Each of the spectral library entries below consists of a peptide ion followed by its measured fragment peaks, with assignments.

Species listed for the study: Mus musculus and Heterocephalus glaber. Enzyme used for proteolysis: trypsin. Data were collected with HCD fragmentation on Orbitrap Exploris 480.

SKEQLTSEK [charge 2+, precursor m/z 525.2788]
BEGIN PEAKS
128.488 [7]
129.102 [100] (y1-H2O)
147.113 [11] (y1)
216.135 [20] (b2)
227.944 [73]
284.172 [10]
286.139 [8]
327.164 [10] (b3-H2O)
345.179 [13] (b3)
363.189 [15] (y3)
418.564 [8]
464.240 [38] (y4)
464.310 [8]
481.764 [14] (y8^2+)
577.319 [24] (y5)
688.343 [14] (y6-NH3)
705.379 [16] (y6)
816.403 [19] (y7-H2O)
834.421 [78] (y7)
845.370 [9]
END PEAKS
Probability correct: 0.99

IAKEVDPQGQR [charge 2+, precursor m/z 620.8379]
BEGIN PEAKS
112.086 [6] (R-NH3 immonium)
129.102 [39]
158.093 [9] (y1-NH3)
186.087 [12] (int QG)
200.139 [17] (int AK)
227.944 [58]
231.174 [6]
289.163 [16]
360.199 [19] (y3)
442.268 [12] (b4)
503.195 [6]
520.229 [56]
528.776 [25] (y9^2+)
564.299 [14] (y10^2+)
585.311 [100] (y5)
656.364 [9] (b6)
700.342 [11] (y6)
749.402 [7]
799.407 [29] (y7)
928.450 [38] (y8)
END PEAKS
Probability correct: 0.99

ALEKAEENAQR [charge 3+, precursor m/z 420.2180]
BEGIN PEAKS
110.072 [24]
115.087 [31]
129.102 [55]
140.913 [6]
143.082 [33]
157.134 [59] (a2)
175.120 [29] (y1)
185.130 [9] (b2)
187.108 [10]
215.140 [11]
227.927 [25]
227.959 [34]
237.135 [6]
240.134 [24]
241.646 [40]
258.109 [51]
274.189 [7]
282.425 [6]
291.180 [25]
303.178 [15] (y2)
329.182 [16] (int EKA)
345.226 [50]
346.224 [6]
348.693 [26]
374.216 [19] (y3)
384.211 [37]
430.336 [7]
464.732 [12] (y8-NH3^2+)
465.256 [6]
473.241 [19] (y8^2+)
482.285 [100]
488.256 [22] (y4)
520.243 [13]
528.754 [11] (y9-H2O^2+)
537.770 [6] (y9^2+)
581.355 [29]
599.289 [7] (y5-H2O)
617.302 [17] (y5)
696.377 [75]
729.325 [9] (y6-NH3)
746.346 [21] (y6)
767.422 [19]
800.355 [14] (y7-NH3)
817.380 [69] (y7)
END PEAKS
Probability correct: 0.99